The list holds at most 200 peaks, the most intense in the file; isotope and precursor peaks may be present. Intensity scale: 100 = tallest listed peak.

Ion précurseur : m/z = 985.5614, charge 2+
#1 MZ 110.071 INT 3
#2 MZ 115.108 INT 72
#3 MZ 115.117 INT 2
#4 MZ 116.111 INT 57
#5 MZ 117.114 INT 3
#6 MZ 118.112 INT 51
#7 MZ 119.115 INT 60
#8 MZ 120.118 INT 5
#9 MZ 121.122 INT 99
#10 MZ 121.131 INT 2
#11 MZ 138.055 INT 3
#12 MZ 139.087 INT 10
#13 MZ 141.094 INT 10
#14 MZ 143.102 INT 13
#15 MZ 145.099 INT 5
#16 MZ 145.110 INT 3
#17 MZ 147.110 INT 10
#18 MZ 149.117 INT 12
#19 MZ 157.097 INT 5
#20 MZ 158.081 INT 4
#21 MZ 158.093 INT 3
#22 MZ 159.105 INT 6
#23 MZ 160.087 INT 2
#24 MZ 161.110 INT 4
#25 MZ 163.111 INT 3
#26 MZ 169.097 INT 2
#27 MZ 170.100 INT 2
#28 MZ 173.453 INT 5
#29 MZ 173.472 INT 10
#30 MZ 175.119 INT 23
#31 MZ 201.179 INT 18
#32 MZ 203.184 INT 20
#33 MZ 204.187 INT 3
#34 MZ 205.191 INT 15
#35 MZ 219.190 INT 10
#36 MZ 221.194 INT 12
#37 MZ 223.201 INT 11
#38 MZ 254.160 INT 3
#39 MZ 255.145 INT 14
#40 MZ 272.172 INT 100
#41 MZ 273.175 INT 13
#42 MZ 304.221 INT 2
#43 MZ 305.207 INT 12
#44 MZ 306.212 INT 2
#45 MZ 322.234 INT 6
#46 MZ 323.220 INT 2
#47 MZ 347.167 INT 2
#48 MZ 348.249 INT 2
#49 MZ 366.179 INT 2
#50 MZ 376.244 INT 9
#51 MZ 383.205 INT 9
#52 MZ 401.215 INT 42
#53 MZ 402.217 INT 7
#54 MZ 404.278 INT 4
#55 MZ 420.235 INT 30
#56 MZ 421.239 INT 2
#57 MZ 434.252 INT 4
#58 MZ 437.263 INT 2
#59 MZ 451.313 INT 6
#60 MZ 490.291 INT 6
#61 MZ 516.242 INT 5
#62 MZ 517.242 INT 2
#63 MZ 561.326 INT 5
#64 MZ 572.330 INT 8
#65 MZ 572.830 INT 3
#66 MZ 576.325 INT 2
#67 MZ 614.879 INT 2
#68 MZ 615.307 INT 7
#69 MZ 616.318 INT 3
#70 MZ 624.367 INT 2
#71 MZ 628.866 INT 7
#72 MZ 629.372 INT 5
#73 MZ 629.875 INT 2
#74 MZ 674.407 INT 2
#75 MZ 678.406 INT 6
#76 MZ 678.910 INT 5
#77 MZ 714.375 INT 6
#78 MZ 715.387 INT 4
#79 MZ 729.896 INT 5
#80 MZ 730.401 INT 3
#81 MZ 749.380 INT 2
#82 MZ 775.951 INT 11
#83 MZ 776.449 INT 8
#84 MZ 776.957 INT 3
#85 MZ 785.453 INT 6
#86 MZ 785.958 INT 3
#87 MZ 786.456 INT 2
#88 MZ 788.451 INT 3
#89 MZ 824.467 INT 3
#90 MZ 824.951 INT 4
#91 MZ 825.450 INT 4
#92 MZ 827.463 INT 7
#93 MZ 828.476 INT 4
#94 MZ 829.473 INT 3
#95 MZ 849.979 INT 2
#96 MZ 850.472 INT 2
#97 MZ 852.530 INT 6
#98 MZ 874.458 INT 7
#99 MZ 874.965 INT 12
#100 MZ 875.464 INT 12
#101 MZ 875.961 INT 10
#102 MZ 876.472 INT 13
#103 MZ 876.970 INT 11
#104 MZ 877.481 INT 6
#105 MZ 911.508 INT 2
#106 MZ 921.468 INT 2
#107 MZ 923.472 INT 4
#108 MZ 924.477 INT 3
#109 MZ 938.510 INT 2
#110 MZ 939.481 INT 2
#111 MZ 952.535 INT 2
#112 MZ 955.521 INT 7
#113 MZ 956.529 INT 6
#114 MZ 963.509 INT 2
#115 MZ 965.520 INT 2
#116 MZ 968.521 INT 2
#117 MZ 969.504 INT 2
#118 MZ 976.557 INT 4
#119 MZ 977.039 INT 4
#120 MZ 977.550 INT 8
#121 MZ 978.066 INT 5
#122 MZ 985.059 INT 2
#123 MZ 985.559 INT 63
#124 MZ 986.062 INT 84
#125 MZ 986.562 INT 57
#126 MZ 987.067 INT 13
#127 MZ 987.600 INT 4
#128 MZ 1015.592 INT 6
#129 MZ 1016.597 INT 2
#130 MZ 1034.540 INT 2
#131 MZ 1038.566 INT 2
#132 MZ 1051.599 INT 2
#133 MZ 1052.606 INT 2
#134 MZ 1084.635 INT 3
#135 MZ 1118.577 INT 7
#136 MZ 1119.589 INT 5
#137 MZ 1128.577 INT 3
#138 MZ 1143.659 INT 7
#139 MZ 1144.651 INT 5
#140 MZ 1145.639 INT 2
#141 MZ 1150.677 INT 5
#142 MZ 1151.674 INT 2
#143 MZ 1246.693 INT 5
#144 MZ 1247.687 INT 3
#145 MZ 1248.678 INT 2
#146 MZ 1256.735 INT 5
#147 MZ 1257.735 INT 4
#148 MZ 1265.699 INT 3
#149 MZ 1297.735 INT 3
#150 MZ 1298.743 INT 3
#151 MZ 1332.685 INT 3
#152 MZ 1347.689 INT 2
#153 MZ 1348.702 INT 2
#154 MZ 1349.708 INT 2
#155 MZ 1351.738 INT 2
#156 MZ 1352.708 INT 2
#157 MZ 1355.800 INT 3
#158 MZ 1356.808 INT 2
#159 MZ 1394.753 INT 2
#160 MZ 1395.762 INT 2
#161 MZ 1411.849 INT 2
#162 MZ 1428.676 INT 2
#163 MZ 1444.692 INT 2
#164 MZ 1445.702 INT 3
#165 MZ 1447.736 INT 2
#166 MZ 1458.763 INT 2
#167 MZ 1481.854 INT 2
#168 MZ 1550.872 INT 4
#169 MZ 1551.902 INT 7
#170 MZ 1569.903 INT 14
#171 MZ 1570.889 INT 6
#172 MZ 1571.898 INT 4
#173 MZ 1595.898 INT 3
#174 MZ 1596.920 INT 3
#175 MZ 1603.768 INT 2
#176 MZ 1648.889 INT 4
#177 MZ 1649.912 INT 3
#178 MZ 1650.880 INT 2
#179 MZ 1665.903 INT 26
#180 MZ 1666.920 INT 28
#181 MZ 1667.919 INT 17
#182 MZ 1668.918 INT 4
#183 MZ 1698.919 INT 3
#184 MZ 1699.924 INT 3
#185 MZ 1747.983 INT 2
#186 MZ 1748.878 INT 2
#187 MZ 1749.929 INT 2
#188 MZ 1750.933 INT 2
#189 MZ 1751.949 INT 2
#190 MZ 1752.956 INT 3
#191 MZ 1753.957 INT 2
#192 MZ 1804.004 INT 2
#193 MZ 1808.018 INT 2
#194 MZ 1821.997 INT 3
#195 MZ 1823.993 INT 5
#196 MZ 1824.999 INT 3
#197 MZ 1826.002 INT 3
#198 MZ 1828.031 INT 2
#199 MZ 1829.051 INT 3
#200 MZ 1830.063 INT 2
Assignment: (+304.21)-DK(+304.21)YQLVVDEPR - secure
Modifications: an iTRAQ 8-plex tag on the N-terminus and an iTRAQ 8-plex tag on K2
Monoisotopic mass: 1969.1094 Da
Share of listed intensity explained: 60%
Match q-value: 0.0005
Labelled peaks: y2 = 272.172 | tag reporter = 121.122 | precursor 2+ iso1 = 986.062 | tag reporter = 115.108 | precursor 2+ = 985.559 | tag reporter = 119.115 | precursor 2+ iso2 = 986.562 | tag reporter = 116.111 | tag reporter = 118.112 | y3 = 401.215 | b1 = 420.235 | y1 = 175.119 | y2-NH3 = 255.145 | b8 = 1569.903 | y2 iso1 = 273.175 | precursor 2+ iso3 = 987.067 | y10 2+ = 775.951 | y3-H2O = 383.205 | y10 2+ iso1 = 776.449 | y5 = 615.307 | y3 iso1 = 402.217 | b4 = 1143.659 | b5 2+ = 628.866 | b8-H2O = 1551.902 | y7 = 827.463 | y9 = 1118.577 | y8 = 955.521 | b8 2+ = 785.453 | y6 = 714.375 | b6 2+ = 678.406 | y8 iso1 = 956.529 | b2 = 852.530 | b3 = 1015.592 | b6 2+ iso1 = 678.910 | b5 = 1256.735 | tag reporter = 120.118 | y9 iso1 = 1119.589 | y4 = 516.242 | b5 2+ iso1 = 629.372 | y10 = 1550.872 | precursor-NH3 2+ = 977.039 | precursor-H2O 2+ = 976.557 | a3 = 987.600 | b5 iso1 = 1257.735 | tag reporter = 117.114 | y2-H2O = 254.160 | y10 2+ iso2 = 776.957 | b8 2+ iso1 = 785.958 | b9 = 1698.919 | y1-NH3 = 158.093 | b6 = 1355.800 | b9 iso1 = 1699.924 | b1 iso1 = 421.239 | b6 iso1 = 1356.808 | tag reporter = 115.117 | b8 2+ iso2 = 786.456 | b3 iso1 = 1016.597 | b5 2+ iso2 = 629.875 | y4 iso1 = 517.242 | b9 2+ = 849.979

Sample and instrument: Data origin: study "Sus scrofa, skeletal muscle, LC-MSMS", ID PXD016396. Organism: Sus scrofa domesticus. The sample: run type: fraction series; strain: Duroc x Landrace x Large White crossbred; material: longissimus dorsi skeletal muscle; multiplexed diets: control (1.31% lysine), lysine deficiency (0.83% lysine), lysine rescue, pooled reference; fraction: 10. Protease: trypsin. The instrument in this experiment was Orbitrap Fusion; ions were fragmented by HCD.